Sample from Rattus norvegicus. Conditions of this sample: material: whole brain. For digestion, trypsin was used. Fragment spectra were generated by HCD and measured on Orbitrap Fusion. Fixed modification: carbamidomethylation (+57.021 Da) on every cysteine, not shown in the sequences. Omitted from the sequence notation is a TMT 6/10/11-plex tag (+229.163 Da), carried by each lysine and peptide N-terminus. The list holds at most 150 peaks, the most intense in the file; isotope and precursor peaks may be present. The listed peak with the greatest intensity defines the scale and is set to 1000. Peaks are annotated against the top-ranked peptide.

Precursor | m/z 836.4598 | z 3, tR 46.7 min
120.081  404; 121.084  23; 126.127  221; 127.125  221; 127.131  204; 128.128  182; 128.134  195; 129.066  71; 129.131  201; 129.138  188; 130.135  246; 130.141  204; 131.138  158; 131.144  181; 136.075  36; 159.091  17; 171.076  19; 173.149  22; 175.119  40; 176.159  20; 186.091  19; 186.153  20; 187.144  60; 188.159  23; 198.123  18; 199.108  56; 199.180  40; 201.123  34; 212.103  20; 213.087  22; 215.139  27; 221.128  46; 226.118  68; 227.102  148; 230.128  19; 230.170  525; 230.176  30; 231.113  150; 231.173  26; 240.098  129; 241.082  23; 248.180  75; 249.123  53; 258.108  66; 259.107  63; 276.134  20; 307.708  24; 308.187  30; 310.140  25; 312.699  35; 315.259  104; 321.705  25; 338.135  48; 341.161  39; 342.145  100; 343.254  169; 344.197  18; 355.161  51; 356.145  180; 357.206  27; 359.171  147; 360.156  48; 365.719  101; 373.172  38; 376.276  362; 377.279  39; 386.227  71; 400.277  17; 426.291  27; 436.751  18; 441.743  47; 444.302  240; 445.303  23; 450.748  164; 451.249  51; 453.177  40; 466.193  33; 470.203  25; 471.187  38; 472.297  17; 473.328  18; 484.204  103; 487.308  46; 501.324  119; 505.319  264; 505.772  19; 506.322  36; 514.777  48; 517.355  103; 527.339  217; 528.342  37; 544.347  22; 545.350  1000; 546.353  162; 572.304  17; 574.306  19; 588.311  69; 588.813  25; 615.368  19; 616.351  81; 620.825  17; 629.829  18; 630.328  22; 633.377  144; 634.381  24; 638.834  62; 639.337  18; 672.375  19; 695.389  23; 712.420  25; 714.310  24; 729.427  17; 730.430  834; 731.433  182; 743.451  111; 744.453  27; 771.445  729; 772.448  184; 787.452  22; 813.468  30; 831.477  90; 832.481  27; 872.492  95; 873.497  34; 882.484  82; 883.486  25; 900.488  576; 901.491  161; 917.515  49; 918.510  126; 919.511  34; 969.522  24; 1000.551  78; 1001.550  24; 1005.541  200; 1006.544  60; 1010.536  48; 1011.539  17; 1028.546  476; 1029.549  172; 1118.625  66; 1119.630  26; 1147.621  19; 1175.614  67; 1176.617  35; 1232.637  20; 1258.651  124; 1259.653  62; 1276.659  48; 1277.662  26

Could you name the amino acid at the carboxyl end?
The residue is lysine (K).

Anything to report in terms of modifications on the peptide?
No modifications to list.

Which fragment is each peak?
376.28: y1 +K; 505.32: y2 +E; 633.38: y3 +Q; 730.43: y4 +P; 365.72: y4²⁺; 831.48: y5 +T; 918.51: y6 +S; 1005.54: y7 +S; 1118.63: y8 +I; 343.25: b1 +I; 444.30: b2 +T; 545.35: b3 +T; 771.45: b5 +PE; 900.49: b6 +E; 1028.55: b7 +Q; 1175.61: b8 +F; 1276.66: b9 +T; 487.31: y2-H2O; 615.37: y3-H2O; 308.19: y3-H2O²⁺; 712.42: y4-H2O; 357.21: y4-NH3²⁺; 813.47: y5-H2O; 426.29: b2-H2O; 527.34: b3-H2O; 882.48: b6-H2O; 1010.54: b7-H2O; 1258.65: b9-H2O; 315.26: a1; 517.36: a3; 743.45: a5; 872.49: a6; 1000.55: a7; 1147.62: a8; 187.14: int(TL-CO); 198.12: int(PQ-CO); 199.11: int(TP); 201.12: int(IS); 215.14: int(TL); 221.13: int(FT-CO); 226.12: int(PQ); 227.10: int(PE); 231.11: int(FT-H2O); 240.10: int(EQ-H2O); 249.12: int(FT); 258.11: int(EQ); 276.13: int(QF); 338.14: int(PEE-H2O); 355.16: int(PQE); 356.15: int(PEE); 373.17: int(SSTP); 484.20: int(PEEQ); 120.08: imm(F); 230.17: intact tag; 126.13: tag reporter; 127.13: tag reporter; 127.13: tag reporter; 128.13: tag reporter; 128.13: tag reporter; 129.13: tag reporter; 129.14: tag reporter; 130.14: tag reporter; 130.14: tag reporter; 131.14: tag reporter; 131.14: tag reporter; 121.08: imm(F) iso1; 231.17: intact tag iso1; 377.28: y1 iso1; 445.30: b2 iso1; 506.32: y2 iso1; 528.34: b3-H2O iso1; 546.35: b3 iso1; 634.38: y3 iso1; 731.43: y4 iso1; 744.45: a5 iso1; 772.45: b5 iso1; 832.48: y5 iso1; 873.50: a6 iso1; 883.49: b6-H2O iso1; 901.49: b6 iso1; 919.51: y6 iso1; 1001.55: a7 iso1; 1006.54: y7 iso1; 1011.54: b7-H2O iso1; 1029.55: b7 iso1; 1119.63: y8 iso1; 1176.62: b8 iso1; 1259.65: b9-H2O iso1; 1277.66: b9 iso1

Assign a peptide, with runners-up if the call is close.
1. ITTPEEQFTLISSTPQEK (99%)

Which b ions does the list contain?
b1, b2, b3, b5, b6, b7, b8 and b9.

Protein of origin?
Alsin (Als2, P0C5Y8), residues 970 to 987.

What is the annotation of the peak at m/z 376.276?
Ion: y1. m/z: 376.276. Corresponds to the last residue (K), charge 1+.

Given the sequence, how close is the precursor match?
The calculated m/z is 836.4597, so the error is +0.1 ppm.